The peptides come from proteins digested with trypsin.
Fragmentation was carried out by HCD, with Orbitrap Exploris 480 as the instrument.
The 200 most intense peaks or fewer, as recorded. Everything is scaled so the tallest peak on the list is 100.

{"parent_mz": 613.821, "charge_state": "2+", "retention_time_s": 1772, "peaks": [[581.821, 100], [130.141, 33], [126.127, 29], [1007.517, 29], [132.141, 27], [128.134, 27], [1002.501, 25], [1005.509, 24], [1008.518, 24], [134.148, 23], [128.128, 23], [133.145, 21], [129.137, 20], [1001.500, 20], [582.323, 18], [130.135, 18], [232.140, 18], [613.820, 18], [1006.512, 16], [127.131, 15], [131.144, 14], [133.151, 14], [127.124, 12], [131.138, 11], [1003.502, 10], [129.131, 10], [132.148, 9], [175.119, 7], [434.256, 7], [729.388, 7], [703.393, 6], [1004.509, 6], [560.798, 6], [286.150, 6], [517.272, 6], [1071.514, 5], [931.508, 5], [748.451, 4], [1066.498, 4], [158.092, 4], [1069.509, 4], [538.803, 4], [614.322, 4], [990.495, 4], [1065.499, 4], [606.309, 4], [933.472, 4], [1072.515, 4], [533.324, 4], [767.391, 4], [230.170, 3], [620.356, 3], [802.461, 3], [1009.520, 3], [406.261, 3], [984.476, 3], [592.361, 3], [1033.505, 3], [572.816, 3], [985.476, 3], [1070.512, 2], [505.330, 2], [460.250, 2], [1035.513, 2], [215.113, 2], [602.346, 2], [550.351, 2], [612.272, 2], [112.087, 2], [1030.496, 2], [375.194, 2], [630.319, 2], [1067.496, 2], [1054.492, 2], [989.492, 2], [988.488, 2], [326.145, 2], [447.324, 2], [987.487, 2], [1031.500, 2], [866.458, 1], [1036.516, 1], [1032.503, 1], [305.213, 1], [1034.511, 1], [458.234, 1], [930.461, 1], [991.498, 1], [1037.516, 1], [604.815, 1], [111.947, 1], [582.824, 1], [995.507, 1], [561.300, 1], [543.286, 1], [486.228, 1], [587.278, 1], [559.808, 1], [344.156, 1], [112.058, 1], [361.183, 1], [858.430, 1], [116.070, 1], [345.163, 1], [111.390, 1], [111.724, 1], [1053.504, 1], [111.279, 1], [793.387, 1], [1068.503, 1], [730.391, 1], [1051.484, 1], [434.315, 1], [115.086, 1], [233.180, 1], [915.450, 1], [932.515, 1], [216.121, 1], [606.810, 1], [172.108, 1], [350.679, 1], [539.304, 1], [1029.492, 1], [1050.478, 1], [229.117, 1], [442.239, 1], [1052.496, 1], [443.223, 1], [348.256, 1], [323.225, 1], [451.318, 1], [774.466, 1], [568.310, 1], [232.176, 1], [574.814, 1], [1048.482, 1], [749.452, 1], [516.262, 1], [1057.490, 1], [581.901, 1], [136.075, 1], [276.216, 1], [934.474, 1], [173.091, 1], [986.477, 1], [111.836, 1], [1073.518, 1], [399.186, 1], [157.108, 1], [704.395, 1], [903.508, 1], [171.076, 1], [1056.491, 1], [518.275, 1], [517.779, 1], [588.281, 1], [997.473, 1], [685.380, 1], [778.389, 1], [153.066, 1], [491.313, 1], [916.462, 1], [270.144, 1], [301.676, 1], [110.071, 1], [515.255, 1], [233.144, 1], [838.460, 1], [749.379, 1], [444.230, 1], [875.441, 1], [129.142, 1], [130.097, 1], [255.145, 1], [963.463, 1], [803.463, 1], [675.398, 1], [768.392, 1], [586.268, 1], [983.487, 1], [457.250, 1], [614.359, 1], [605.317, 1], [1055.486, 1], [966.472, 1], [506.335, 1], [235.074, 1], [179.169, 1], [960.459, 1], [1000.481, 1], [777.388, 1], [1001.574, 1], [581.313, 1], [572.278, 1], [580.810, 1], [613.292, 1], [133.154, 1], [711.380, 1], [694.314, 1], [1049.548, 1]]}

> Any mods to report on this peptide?
Yes, specifically a TMTpro tag on the N-terminus and oxidation on M4.

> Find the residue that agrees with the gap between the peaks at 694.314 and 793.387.
gap=99.073; residue=valine (V); residue mass=99.068

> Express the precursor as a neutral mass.
From (m/z − 1.00728) × 2 we get 1225.627 Da.

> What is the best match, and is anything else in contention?
- [TMTpro]-EVSM[Oxidation]VEGR (confidence 99%)

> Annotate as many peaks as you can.
112.087 = R-NH3 immonium, 126.127 = tag reporter, 127.124 = tag reporter, 127.131 = tag reporter, 128.128 = tag reporter, 128.134 = tag reporter, 129.131 = tag reporter, 129.137 = tag reporter, 129.142 = tag reporter, 130.135 = tag reporter, 130.141 = tag reporter, 131.138 = tag reporter, 131.144 = tag reporter, 132.141 = tag reporter, 132.148 = tag reporter, 133.145 = tag reporter, 133.151 = tag reporter, 133.154 = tag reporter, 134.148 = tag reporter, 157.108 = y1-H2O, 158.092 = y1-NH3, 175.119 = y1, 215.113 = y2-NH3, 232.140 = y2, 233.144 = y2 isotope, 305.213 = intact tag, 344.156 = y3-NH3, 361.183 = y3, 406.261 = a1, 434.256 = b1, 442.239 = y4-H2O, 443.223 = y4-NH3, 460.250 = y4, 505.330 = a2, 506.335 = a2 isotope, 533.324 = b2, 543.286 = y5-CH4SO, 581.821 = prec-CH4SO++, 582.323 = prec-CH4SO++ isotope, 582.824 = prec-CH4SO++ 2nd isotope, 592.361 = a3, 602.346 = b3-H2O, 604.815 = prec-H2O++, 605.317 = prec-H2O++ isotope, 613.820 = prec++, 614.322 = prec++ isotope, 620.356 = b3, 630.319 = y6-CH4SO, 694.314 = y6, 703.393 = b4-CH4SO, 704.395 = b4-CH4SO isotope, 729.388 = y7-CH4SO, 730.391 = y7-CH4SO isotope, 749.379 = b4-H2O, 767.391 = b4, 768.392 = b4 isotope, 793.387 = y7, 802.461 = b5-CH4SO, 803.463 = b5-CH4SO isotope, 838.460 = a5, 866.458 = b5, 931.508 = b6-CH4SO, 932.515 = b6-CH4SO isotope, 995.507 = b6

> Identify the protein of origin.
EMILIN-2 (EMILIN2, Q9BXX0), residues 698 to 705.

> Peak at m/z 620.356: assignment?
That's b3 at m/z 620.356, in other words the first 3 residues (EVS), charge 1+.

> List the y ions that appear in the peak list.
y1, y2, y3, y4, y6 and y7.